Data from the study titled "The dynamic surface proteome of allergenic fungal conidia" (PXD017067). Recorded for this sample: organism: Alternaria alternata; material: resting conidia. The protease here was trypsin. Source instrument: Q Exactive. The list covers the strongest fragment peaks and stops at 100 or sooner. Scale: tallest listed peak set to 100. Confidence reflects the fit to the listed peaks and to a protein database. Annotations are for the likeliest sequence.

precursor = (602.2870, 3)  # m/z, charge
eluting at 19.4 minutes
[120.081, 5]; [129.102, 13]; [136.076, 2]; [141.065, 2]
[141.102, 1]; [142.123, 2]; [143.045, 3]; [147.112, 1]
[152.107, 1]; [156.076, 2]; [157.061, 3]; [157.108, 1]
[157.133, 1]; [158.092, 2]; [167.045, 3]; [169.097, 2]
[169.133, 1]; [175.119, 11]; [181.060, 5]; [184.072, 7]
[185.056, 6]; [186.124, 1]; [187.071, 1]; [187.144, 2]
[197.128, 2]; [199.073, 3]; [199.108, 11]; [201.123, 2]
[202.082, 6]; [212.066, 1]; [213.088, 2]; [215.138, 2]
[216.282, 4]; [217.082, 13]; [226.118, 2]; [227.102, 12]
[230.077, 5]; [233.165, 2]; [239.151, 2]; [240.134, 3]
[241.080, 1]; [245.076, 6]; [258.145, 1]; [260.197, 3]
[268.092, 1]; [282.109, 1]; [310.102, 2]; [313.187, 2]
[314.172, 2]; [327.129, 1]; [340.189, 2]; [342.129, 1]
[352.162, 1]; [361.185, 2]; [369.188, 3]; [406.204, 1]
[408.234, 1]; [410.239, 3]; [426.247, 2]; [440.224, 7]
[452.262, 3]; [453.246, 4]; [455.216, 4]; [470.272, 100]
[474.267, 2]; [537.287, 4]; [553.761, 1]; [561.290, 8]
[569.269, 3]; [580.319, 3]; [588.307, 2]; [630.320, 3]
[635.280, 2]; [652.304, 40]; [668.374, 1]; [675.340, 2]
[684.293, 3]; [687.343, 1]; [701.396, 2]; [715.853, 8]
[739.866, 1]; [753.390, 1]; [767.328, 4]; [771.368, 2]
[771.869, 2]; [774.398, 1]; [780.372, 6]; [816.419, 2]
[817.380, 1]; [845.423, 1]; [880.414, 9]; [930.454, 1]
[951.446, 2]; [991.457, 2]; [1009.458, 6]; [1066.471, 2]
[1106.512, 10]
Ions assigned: 157.108 [y1-H2O]; 158.092 [y1-NH3]; 175.119 [y1]; 202.082 [a2]; 212.066 [b2-H2O]; 230.077 [b2]; 310.102 [b3-NH3]; 327.129 [b3]; 340.189 [PEL internal]; 342.129 [DPE internal]; 369.188 [PDR internal]; 440.224 [DRPA internal]; 452.262 [y4-H2O]; 453.246 [y4-NH3]; 455.216 [DPEL internal]; 470.272 [y4]; 561.290 [y10²⁺]; 652.304 [PDRPAD internal]; 675.340 [y12²⁺]; 739.866 [y13²⁺]; 753.390 [y7]
Proposed sequence: NDPELDPDRPADPPTR (prob. 90%)
Calculated mass: 1803.8388 Da | Intensity explained: 46% | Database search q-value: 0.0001 | Termini: one end was not made by the enzyme | Residues the ladder does not order: N1-D2, L5-D6, P7-R9, P10-D12, P13-T15